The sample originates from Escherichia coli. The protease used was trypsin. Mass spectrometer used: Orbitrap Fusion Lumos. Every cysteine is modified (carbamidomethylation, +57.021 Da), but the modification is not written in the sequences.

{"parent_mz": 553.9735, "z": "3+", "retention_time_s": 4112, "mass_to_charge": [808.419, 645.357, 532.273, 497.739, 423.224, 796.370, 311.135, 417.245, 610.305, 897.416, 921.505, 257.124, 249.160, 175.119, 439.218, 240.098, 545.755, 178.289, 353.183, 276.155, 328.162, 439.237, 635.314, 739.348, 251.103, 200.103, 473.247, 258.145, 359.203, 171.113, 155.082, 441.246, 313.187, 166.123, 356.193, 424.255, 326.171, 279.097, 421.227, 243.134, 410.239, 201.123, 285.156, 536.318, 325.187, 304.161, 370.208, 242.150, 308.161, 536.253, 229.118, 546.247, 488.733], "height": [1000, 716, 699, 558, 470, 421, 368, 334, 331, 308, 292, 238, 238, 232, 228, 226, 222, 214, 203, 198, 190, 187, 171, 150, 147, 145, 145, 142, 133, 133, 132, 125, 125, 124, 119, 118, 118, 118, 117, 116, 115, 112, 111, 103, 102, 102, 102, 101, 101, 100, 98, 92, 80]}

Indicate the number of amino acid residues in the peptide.
Residues: 15.

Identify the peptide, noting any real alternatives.
GANLVNGLLYIDLER
Confidence: high, 99%

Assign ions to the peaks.
175.119 is y1, 304.161 is y2, 417.245 is y3, 532.273 is y4, 645.357 is y5, 808.419 is y6, 921.505 is y7, 356.193 is b4, 285.156 is int. NGL, 441.246 is int. NLVN